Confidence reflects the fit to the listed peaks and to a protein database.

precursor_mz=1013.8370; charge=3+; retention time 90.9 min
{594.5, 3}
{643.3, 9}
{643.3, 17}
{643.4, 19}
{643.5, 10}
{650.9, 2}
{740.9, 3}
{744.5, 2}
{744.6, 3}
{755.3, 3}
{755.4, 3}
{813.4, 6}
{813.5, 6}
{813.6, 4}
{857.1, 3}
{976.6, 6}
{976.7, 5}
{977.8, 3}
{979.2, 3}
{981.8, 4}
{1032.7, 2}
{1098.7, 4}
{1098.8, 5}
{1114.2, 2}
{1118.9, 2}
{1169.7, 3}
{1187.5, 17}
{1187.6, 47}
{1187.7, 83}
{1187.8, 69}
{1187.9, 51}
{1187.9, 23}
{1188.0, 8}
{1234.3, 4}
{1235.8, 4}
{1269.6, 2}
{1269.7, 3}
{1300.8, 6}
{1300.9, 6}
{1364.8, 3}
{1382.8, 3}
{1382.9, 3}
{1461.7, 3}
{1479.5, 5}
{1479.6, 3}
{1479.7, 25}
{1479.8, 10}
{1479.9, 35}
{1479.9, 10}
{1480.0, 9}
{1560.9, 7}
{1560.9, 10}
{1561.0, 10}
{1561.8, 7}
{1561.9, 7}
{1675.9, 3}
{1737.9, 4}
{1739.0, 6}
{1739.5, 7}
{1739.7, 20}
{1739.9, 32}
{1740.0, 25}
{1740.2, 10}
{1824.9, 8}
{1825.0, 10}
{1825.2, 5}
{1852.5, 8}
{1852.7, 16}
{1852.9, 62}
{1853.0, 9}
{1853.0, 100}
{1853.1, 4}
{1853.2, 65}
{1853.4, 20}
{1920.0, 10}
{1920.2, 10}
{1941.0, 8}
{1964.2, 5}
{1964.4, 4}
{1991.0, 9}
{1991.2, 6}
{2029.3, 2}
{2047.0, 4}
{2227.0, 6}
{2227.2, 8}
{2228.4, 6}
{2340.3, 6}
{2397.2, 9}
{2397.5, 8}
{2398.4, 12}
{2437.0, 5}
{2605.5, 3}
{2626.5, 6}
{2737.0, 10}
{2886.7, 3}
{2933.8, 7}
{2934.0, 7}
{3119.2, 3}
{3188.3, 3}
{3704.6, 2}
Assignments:
y6: 643.4
y8 +GI: 813.5
y9 +Y: 976.6
y11 +PN: 1187.7
y11²⁺: 594.5
y12 +I: 1300.9
y14 +PY: 1560.9
y15 +D: 1675.9
b7: 744.6
b11: 1098.8
b12 +H: 1235.8
b13 +E: 1364.8
b14 +D: 1479.9
b16 +PY: 1739.9
b17 +I: 1853.0
b19²⁺ +PN: 1032.7
b20 +Y: 2227.2
b20²⁺: 1114.2
b22 +GI: 2397.2
y11-H2O: 1169.7
b19-NH3: 2047.0
a17: 1825.0
b20 iso1: 2228.4
Potential peptides: {"DYTGHGIGLALHEDPYIPNYGIPNTGVR": "high"}
Modified residues: none | Molecular formula: C137H203N37O42 | Theoretical neutral mass: 3038.4886 Da | Error: +0.2 ppm | Intensity explained: 31% | Cleavages seen: 10 of 27 | Protein: Methionine aminopeptidase (map, A0AAE2EIU4) | Location: 165-192 | Precursor neutral mass: 3038.489 Da | Order taken from the database: D1-I7, G8-L11, P15-Y16, P18-N19, G21-I22, P23-R28

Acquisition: The study covers Mycoplasmoides genitalium G37 and Mycoplasma mycoides subsp. capri str. GM12. The study tests whether the surface protein hexosylation system, which uses hexoses cleaved from exogenous oligosaccharides, is conserved in minimal-genome mycoplasmas, including the synthetic minimal bacterium JCVI-Syn3A. Membrane-enriched proteins were digested and analysed by LC-MS/MS to find hexosylated peptides and sites. Experimental condition: strain: JCVI-Syn3A; material: membrane-enriched cell fraction; genotype: synthetic minimal genome; medium: SP4 medium with 3 mg/mL maltose; time: stationary phase; extract: trypsin/Lys-C digest, C18 cleanup. Protease: trypsin. The mass spectrometer was LTQ Orbitrap Velos Pro. Fragment tolerance: 0.5 m/z.